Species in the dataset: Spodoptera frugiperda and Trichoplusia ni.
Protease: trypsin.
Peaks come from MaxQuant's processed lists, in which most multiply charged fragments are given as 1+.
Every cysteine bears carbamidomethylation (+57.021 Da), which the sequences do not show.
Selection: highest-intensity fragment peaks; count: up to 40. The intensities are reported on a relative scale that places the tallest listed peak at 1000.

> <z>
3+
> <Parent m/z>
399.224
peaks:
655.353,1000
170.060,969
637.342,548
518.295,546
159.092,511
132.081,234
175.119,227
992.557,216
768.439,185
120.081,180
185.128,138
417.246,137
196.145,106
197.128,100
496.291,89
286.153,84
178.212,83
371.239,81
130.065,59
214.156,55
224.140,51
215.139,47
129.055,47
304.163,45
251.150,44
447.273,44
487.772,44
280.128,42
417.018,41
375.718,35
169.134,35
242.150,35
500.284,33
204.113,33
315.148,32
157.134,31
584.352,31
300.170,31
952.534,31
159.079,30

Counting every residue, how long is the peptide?
It has 9 residues.

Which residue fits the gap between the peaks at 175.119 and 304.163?
It works out to 129.044, which fits glutamate (E) (residue mass 129.043).

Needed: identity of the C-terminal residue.
Arginine (R)

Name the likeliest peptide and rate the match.
WQLIHTIER
Assignment confidence: 99%

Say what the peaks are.
159.092  imm. W
175.119  y1
197.128  int(TI-H2O)
214.156  int(QL-CO)
215.139  int(TI)
242.150  int(QL)
251.150  int(IH)
286.153  y2-H2O
304.163  y2
315.148  b2
375.718  y6-H2O^2+
417.246  y3
496.291  y8-H2O^2+
500.284  y4-H2O
518.295  y4
637.342  y5-H2O
655.353  y5
768.439  y6
992.557  y8-NH3

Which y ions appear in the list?
y1, y2, y3, y4, y5 and y6.

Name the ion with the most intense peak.
What appears at m/z 655.353 is y5, namely the last 5 residues (HTIER), charge 1+.

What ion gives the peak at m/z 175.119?
Ion y1 is the peak at m/z 175.119: the last residue (R), charge 1+.

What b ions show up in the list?
b2.